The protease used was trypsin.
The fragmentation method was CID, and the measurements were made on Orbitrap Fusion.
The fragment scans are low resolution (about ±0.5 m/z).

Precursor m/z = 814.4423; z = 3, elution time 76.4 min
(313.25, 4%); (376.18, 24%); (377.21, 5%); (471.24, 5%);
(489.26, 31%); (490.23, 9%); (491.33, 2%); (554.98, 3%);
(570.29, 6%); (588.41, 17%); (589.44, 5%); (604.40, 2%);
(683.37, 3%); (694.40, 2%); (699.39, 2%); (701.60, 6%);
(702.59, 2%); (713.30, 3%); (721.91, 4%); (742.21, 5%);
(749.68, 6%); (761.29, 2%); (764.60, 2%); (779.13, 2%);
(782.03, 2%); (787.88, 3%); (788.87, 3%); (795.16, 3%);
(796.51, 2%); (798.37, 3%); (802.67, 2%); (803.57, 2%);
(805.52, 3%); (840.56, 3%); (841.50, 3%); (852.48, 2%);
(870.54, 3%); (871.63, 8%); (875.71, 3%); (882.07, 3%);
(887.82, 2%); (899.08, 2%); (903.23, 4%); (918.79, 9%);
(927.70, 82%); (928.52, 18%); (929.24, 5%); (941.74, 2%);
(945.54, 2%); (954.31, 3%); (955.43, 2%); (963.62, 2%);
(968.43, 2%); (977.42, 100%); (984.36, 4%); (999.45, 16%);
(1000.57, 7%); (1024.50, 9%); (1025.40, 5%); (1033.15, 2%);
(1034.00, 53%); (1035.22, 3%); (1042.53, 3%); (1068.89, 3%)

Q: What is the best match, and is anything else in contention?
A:
  (+229.16)-FMWGTFPGC(+57.02)LADQLVLK(+229.16), probability 99%

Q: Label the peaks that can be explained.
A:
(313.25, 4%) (unknown); (376.18, 24%) (y1); (377.21, 5%) (unknown); (471.24, 5%) (unknown);
(489.26, 31%) (y2); (490.23, 9%) (unknown); (491.33, 2%) (unknown); (554.98, 3%) (unknown);
(570.29, 6%) (unknown); (588.41, 17%) (y3); (589.44, 5%) (y3 M+1); (604.40, 2%) (unknown);
(683.37, 3%) (unknown); (694.40, 2%) (b3); (699.39, 2%) (unknown); (701.60, 6%) (unknown);
(702.59, 2%) (unknown); (713.30, 3%) (unknown); (721.91, 4%) (y11²⁺); (742.21, 5%) (unknown);
(749.68, 6%) (unknown); (761.29, 2%) (unknown); (764.60, 2%) (unknown); (779.13, 2%) (unknown);
(782.03, 2%) (unknown); (787.88, 3%) (unknown); (788.87, 3%) (unknown); (795.16, 3%) (unknown);
(796.51, 2%) (unknown); (798.37, 3%) (unknown); (802.67, 2%) (unknown); (803.57, 2%) (unknown);
(805.52, 3%) (unknown); (840.56, 3%) (unknown); (841.50, 3%) (unknown); (852.48, 2%) (b5);
(870.54, 3%) (unknown); (871.63, 8%) (unknown); (875.71, 3%) (unknown); (882.07, 3%) (unknown);
(887.82, 2%) (unknown); (899.08, 2%) (unknown); (903.23, 4%) (unknown); (918.79, 9%) (b14-H2O²⁺ or b14-NH3²⁺);
(927.70, 82%) (b14²⁺); (928.52, 18%) (unknown); (929.24, 5%) (unknown); (941.74, 2%) (unknown);
(945.54, 2%) (unknown); (954.31, 3%) (unknown); (955.43, 2%) (unknown); (963.62, 2%) (unknown);
(968.43, 2%) (unknown); (977.42, 100%) (b15²⁺); (984.36, 4%) (unknown); (999.45, 16%) (b6);
(1000.57, 7%) (b6 M+1); (1024.50, 9%) (unknown); (1025.40, 5%) (unknown); (1033.15, 2%) (y16²⁺);
(1034.00, 53%) (b16²⁺); (1035.22, 3%) (unknown); (1042.53, 3%) (unknown); (1068.89, 3%) (unknown)

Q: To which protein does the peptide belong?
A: Small ribosomal subunit protein uS3m (MRPS24, Q96EL2), residues 95 to 111.

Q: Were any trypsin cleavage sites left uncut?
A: No missed cleavages.

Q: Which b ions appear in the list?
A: b3, b5, b6, b14, b15 and b16.